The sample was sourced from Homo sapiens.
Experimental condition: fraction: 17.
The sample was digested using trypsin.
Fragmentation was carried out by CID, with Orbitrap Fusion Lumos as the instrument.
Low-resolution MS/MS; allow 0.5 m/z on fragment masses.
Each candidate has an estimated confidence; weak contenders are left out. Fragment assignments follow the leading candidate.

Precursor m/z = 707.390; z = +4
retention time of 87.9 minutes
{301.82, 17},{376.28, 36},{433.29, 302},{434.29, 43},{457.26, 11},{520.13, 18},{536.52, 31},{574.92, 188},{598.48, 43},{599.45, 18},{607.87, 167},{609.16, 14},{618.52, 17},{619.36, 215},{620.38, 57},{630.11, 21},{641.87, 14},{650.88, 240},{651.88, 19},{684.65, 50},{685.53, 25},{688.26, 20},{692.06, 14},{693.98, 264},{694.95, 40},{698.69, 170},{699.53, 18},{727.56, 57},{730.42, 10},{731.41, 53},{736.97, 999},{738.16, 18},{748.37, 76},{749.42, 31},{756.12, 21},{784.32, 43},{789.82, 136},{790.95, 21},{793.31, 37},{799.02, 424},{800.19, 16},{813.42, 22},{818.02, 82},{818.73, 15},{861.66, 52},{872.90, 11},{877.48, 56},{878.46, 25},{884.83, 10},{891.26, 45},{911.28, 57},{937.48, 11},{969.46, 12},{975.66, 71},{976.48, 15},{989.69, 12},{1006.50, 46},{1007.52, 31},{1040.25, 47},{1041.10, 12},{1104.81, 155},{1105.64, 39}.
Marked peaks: y1 = 376.28, y2 = 433.29, y3 = 619.36, y4 = 748.37, y5 = 877.48, y6 = 1006.50, b8²⁺ = 698.69, b11²⁺ = 861.66, b11³⁺ = 574.92, b12³⁺ = 607.87, b13²⁺ = 975.66, b13³⁺ = 650.88, b14²⁺ = 1040.25, b14³⁺ = 693.98, b15²⁺ = 1104.81, b15³⁺ = 736.97, b16³⁺ = 799.02, b17³⁺ = 818.02, y4-NH3 = 731.41, y2 13C = 434.29, y3 13C = 620.38, y4 13C = 749.42, y5 13C = 878.46
Leading candidate: [+229.1629]-IK[+229.1629]LPQGYHPNDVEEEWGK[+229.1629]
Chance of being right: 0.99
Mods: a TMT 6/10/11-plex tag on the N-terminus, a TMT 6/10/11-plex tag on K2 and a TMT 6/10/11-plex tag on K18 | Formula: C121[13C]12H203N28[15N]3O36 | Calculated monoisotopic mass: 2825.5321 Da | Explained intensity: 79% | Taxon: Homo sapiens | Neutral mass: 2825.531 Da | Order not fixed by the main ion series: I1-H8, P9-D11